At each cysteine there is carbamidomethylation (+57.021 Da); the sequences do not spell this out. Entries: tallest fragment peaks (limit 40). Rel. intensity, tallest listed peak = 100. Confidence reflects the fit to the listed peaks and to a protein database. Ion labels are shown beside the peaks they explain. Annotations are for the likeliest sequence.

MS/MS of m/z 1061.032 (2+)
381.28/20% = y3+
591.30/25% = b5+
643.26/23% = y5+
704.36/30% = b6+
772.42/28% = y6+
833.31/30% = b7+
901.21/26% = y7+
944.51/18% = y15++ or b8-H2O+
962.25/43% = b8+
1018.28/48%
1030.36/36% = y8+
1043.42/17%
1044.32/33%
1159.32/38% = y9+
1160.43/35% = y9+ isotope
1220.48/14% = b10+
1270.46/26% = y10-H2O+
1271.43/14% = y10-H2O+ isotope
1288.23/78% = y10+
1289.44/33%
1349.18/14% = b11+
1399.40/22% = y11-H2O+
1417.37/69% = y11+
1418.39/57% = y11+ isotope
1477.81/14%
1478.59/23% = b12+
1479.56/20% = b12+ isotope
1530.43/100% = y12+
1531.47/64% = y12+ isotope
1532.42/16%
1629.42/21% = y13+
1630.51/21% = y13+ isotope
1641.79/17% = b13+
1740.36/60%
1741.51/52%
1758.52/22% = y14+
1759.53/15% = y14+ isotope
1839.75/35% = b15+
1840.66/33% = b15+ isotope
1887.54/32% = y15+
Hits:
1. K[+6.0201]VEEVLEEEEEEYVVEK[+6.0201] | 99%
Mods: a heavy SILAC label on K1 and a heavy SILAC label on K17 | Explained intensity: 79% | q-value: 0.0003 | From protein: Chromobox protein homolog 1 (Cbx1, P83917) | Protein positions: 9-25 | Taxon: Mus musculus | Precursor neutral mass: 2120.049 Da | Order taken from the database: K1-V2, E16-K17

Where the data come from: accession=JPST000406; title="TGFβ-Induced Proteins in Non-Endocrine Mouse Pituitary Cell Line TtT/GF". This one is from Mus musculus. Sample conditions: strain: TtT/GF; material: cultured cells; silac mix: vehicle (light) and SB431542 TGFβ receptor I inhibitor (heavy); fraction: fraction 17. Digestion protease: trypsin. Tandem mass spectra were obtained on LTQ Orbitrap. Low-resolution MS/MS; allow 0.5 m/z on fragment masses.